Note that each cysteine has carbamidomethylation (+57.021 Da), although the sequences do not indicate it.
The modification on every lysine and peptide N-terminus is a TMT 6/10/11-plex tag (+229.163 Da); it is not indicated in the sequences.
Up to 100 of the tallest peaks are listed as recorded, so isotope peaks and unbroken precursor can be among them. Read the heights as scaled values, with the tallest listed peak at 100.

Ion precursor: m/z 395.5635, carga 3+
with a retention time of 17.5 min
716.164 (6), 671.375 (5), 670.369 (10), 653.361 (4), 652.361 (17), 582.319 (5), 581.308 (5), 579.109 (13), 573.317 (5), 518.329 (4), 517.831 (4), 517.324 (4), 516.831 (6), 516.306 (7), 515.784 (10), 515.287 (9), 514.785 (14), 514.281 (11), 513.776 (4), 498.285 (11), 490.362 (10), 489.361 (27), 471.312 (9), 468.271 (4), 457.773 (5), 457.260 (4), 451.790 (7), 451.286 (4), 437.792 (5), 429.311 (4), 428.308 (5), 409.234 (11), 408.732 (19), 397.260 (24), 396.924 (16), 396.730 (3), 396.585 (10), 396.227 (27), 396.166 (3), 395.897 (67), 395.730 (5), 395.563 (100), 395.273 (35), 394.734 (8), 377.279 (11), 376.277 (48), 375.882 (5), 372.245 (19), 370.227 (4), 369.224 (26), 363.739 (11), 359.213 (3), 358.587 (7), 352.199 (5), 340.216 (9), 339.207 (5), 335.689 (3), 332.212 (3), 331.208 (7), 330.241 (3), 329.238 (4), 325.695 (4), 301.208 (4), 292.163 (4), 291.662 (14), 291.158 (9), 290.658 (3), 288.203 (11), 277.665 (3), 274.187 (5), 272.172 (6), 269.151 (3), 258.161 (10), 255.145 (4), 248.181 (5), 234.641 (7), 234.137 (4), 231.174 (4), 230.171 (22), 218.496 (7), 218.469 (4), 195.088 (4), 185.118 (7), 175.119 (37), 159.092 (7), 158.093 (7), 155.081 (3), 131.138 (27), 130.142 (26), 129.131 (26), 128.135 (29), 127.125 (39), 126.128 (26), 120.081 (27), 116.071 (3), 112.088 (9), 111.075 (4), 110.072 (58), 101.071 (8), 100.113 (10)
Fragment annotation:
112.088	imm. R-NH3
120.081	imm. F
126.128	reporter ion
127.125	reporter ion
128.135	reporter ion
129.131	reporter ion
130.142	reporter ion
131.138	reporter ion
158.093	y(1)-NH3
175.119	y(1)
185.118	y(3)^2
230.171	cleaved tag
231.174	cleaved tag+i
255.145	y(2)-NH3
258.161	b(2)^2
272.172	y(2)
335.689	y(6)^2
352.199	y(3)-NH3
359.213	b(1)
369.224	y(3)
370.227	y(3)+i
395.563	precursor^3
395.897	precursor^3+i
408.732	b(5)^2
409.234	b(5)^2+i
457.260	b(6)^2
498.285	b(2)-NH3
573.317	y(5)
652.361	b(4)-NH3
653.361	b(4)-NH3+i
670.369	y(6)
671.375	y(6)+i
Sequences that fit:
#1 ERPGFPPR, probability 99%
Mods: only the fixed ones
Share of listed intensity explained: 49%
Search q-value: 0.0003
Source protein: G3BP stress granule assembly factor 2 (G3bp2, A0ABK0L449)
Residues: 315-322
Protein's organism: Rattus norvegicus
Observed mass: 1183.669 Da
Residues the ladder does not order: G4-F5

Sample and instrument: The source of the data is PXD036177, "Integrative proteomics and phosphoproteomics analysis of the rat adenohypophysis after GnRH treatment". The sample under study is from Rattus norvegicus. Experimental condition: material: adenohypophysis; multiplexed conditions: negative control and GnRH (gonadorelin) treated. Enzyme used for proteolysis: trypsin. Setup: Q Exactive HF, HCD.